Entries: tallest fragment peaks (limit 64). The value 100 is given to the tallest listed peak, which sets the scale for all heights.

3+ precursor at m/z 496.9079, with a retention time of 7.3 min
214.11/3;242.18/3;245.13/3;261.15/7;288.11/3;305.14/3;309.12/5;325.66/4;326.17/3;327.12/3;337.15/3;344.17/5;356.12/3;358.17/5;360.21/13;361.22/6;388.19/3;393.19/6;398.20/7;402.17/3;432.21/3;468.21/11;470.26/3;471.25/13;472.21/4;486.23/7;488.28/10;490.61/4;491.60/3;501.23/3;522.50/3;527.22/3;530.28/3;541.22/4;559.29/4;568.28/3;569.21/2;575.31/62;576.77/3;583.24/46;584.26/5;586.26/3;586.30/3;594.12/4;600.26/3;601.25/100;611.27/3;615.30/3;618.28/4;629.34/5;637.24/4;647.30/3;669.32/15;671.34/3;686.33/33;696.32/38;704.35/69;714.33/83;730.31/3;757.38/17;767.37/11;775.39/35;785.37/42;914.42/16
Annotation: 261.15 y2+ +NK, 488.28 y4+ +QV, 575.31 y5+ +S, 704.35 y6+ +E, 775.39 y7+ +A, 388.19 y7++, 486.23 b4+, 601.25 b5+ +D, 714.33 b6+ +I, 785.37 b7+ +A, 393.19 b7++, 914.42 b8+ +E, 501.23 b9++ +S, 471.25 y4-NH3+, 686.33 y6-H2O+, 344.17 y6-NH3++, 757.38 y7-H2O+, 671.34 y12-H2O++, 468.21 b4-H2O+, 583.24 b5-H2O+, 696.32 b6-H2O+, 767.37 b7-H2O+, 288.11 internal AES, 472.21 internal ERAD
Suggested sequence: EERADIAESQVNK
ID confidence: 99%
Mods: none | Molecular formula: C60H101N19O25 | Precursor mass error: -13.2 ppm | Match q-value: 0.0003 | Peptide ends: one end was not made by the enzyme | Residues the ladder does not order: E1-A4, Q10-V11, N12-K13

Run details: The peptides come from proteins digested with trypsin.